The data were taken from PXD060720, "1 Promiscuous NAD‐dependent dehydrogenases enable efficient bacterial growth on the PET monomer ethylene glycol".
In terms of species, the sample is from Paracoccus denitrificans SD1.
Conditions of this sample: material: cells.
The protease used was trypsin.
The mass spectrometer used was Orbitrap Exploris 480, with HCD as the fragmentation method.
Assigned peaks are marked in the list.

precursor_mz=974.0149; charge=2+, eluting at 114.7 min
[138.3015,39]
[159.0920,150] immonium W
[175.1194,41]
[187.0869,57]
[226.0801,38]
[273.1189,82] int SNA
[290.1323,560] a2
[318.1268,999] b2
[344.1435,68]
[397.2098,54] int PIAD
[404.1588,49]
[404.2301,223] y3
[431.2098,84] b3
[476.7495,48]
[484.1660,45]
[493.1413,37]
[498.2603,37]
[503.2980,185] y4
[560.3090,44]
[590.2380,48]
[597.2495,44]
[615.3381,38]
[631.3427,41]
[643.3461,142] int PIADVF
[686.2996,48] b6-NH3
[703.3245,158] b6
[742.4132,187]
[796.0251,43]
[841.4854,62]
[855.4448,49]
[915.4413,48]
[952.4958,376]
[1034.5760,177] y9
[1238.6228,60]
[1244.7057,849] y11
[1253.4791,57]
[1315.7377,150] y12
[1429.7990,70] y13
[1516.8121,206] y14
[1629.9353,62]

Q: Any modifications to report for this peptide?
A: No, none to report.

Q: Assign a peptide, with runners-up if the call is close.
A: MWISNAPIADVFVVWAK
Confidence in the match: confident

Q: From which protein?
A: glutaryl-CoA dehydrogenase (ETF) (Pden_4412, A1BAD2), residues 177 to 193.

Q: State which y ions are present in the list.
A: y3, y4, y9, y11, y12, y13 and y14.

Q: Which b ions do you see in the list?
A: b2, b3 and b6.